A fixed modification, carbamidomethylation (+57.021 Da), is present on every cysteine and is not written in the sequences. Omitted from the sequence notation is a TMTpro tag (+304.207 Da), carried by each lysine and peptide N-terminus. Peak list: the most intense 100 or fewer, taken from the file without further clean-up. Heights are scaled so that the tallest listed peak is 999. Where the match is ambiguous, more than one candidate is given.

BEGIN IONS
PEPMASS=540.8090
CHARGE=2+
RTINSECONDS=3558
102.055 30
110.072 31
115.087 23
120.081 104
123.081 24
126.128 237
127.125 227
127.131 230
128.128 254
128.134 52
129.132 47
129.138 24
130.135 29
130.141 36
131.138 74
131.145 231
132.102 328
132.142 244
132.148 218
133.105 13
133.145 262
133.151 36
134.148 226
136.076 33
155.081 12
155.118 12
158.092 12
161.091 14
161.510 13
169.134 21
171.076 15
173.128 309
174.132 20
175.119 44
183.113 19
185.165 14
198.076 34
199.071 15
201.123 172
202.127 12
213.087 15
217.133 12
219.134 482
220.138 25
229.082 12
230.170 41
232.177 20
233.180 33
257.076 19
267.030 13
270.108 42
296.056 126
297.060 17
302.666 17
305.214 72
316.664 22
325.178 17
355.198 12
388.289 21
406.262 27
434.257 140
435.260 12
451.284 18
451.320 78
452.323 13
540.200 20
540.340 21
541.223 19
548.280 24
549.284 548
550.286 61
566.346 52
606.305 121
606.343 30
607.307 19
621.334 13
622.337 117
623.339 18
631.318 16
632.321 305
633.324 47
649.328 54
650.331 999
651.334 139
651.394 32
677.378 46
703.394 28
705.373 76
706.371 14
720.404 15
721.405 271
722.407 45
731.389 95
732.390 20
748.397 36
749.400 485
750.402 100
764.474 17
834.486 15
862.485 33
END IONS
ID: EDTVISI
Confidence in the match: moderate, 80%
Also possible: EDTVISL [very weak, 5%]
Leucine and isoleucine cannot be told apart here.
Peak annotations, taking the likeliest candidate: 102.055: imm E, 126.128: reporter ion, 127.125: reporter ion, 127.131: reporter ion, 128.128: reporter ion, 128.134: reporter ion, 129.132: reporter ion, 129.138: reporter ion, 130.135: reporter ion, 130.141: reporter ion, 131.138: reporter ion, 131.145: reporter ion, 132.142: reporter ion, 132.148: reporter ion, 133.145: reporter ion, 133.151: reporter ion, 134.148: reporter ion, 201.123: y2-18, 202.127: y2-18 M+1, 219.134: y2, 220.138: y2 M+1, 305.214: tag ion, 406.262: a1, 434.257: b1, 435.260: b1 M+1, 549.284: b2, 550.286: b2 M+1, 622.337: a3, 623.339: a3 M+1, 632.321: b3-18, 633.324: b3-18 M+1, 650.331: b3, 651.334: b3 M+1, 721.405: a4, 722.407: a4 M+1, 731.389: b4-18, 732.390: b4-18 M+1, 749.400: b4, 750.402: b4 M+1, 834.486: a5, 862.485: b5

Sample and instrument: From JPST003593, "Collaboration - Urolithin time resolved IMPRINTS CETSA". Species sampled: Homo sapiens. Recorded for this sample: strain: HEK293; material: cells; fraction: 2. Proteins were proteolysed with trypsin. MS/MS on Q Exactive, fragmentation by HCD.